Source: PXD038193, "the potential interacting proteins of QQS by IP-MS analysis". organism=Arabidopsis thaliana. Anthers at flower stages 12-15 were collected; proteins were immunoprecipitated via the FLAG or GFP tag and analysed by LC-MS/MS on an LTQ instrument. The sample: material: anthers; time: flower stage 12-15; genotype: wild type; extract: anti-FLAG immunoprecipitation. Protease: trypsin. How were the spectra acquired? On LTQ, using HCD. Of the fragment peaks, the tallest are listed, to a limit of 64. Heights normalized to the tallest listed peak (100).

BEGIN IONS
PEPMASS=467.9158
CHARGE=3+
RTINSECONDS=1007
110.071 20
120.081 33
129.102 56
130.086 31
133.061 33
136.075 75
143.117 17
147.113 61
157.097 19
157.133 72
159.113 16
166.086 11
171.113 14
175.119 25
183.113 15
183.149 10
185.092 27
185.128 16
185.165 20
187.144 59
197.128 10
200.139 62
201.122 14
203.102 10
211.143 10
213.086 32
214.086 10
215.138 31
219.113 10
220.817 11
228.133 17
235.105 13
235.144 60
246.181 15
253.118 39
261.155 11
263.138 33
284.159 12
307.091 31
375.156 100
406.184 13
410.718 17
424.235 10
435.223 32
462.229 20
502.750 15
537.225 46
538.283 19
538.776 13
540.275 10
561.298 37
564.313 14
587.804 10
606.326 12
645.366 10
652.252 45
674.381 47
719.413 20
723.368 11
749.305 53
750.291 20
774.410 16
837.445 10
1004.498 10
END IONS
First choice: NLVATEEDINRK, 90%
Modifications: none
Elemental formula: C58H100N18O22
Calculated mass: 1400.7260 Da
Error: -0.3 ppm
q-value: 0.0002
Order taken from the database: N1-L2, V3-A4, T5-E6, D8-R11
Assignments: y1-H2O at 129.102; y1-NH3 at 130.086; y1 at 147.113; a2 at 200.139; b2 at 228.133; y8++ at 502.750; y10++ at 587.804; y5 at 645.366; y6 at 774.410; y8 at 1004.498